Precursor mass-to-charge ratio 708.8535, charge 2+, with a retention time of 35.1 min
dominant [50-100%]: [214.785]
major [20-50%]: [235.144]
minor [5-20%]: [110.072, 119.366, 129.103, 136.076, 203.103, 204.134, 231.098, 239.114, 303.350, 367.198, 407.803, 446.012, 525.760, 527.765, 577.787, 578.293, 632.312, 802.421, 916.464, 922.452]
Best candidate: YVTHNVAHQYGK
Reliability: secure
Competing matches: none in contention
Elemental formula: C64H93N19O18
Precursor error: -1.5 ppm
Measured neutral mass: 1415.692 Da
Residues the ladder does not order: Y1-V2, T3-H4, V6-A7, G11-K12
Annotation: 204.134: y2 | 367.198: y3 | 632.312: y5 | 802.421: y7 | 916.464: y8 | 577.787: y10²⁺ | 922.452: b8 | 525.760: b9²⁺ | 129.103: y1-H2O | 235.144: a2 | 239.114: internal TH | 110.072: imm. H | 136.076: imm. Y | 578.293: y10²⁺ M+1

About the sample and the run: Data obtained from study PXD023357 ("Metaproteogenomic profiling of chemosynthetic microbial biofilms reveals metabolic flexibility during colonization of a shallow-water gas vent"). The sample: organism: microbial mat metagenome (Epsilon- and Gammaproteobacteria); material: filamentous microbial biofilm; setting: shallow-water marine gas vent, about 3 m depth; extract: total protein, Laemmli buffer and urea, in-gel trypsin digest; method: label-free nanoLC-MS/MS, C18, Q Exactive HF, data-dependent acquisition. Proteolysis: trypsin.